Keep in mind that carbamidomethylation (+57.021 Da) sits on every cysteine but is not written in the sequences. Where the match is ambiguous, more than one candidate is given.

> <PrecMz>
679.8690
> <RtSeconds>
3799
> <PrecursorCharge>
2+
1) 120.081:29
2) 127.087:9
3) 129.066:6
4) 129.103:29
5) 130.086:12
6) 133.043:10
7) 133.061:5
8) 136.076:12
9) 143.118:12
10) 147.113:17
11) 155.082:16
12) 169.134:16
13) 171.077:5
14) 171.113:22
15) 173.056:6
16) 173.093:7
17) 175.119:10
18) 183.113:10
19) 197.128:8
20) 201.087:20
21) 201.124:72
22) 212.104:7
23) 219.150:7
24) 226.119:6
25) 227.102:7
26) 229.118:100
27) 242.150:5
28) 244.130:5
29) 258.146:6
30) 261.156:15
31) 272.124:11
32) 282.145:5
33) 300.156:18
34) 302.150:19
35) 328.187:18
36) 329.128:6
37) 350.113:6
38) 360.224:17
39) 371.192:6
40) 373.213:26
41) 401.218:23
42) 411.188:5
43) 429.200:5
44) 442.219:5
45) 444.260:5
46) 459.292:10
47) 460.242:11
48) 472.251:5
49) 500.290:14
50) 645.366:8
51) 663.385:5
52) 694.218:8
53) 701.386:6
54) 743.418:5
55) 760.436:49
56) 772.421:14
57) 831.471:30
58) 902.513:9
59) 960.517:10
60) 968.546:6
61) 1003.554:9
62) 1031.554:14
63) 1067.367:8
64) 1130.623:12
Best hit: VEVAEAPGFVVNK
Match confidence: 99%
Elemental formula: C62H99N15O19 | Theoretical neutral mass: 1357.7242 Da | Precursor error: -0.5 ppm | Explained intensity: 71% | Neutral mass: 1357.723 Da | Order not fixed by the main ion series: V1-E2, G8-F9
Fragment annotation: imm(F) at 120.08, PG-28 internal at 127.09, y1-18 at 129.10, y1-17 at 130.09, VA-28 internal at 143.12, y1 at 147.11, PG internal at 155.08, VA internal at 171.11, AE-28 internal at 173.09, AE internal at 201.09, a2 at 201.12, APG internal at 226.12, b2 at 229.12, y2-17 at 244.13, y2 at 261.16, AEA internal at 272.12, EVA-18 internal at 282.15, EVA internal at 300.16, PGF internal at 302.15, b3 at 328.19, y3 at 360.22, VAEA internal at 371.19, PGFV internal at 401.22, EVAE internal at 429.20, y4 at 459.29, y9-17^2 at 472.25, PGFVV internal at 500.29, y6 at 663.39, y7 at 760.44, y8 at 831.47, y9 at 960.52, y10 at 1031.55, y11 at 1130.62

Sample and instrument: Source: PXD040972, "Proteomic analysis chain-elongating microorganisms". Conditions of this sample: organism: Clostridium kluyveri-dominated enrichment culture; material: cell pellet; medium: mineral medium. Digestion: trypsin. MS/MS on Q Exactive, fragmentation by HCD.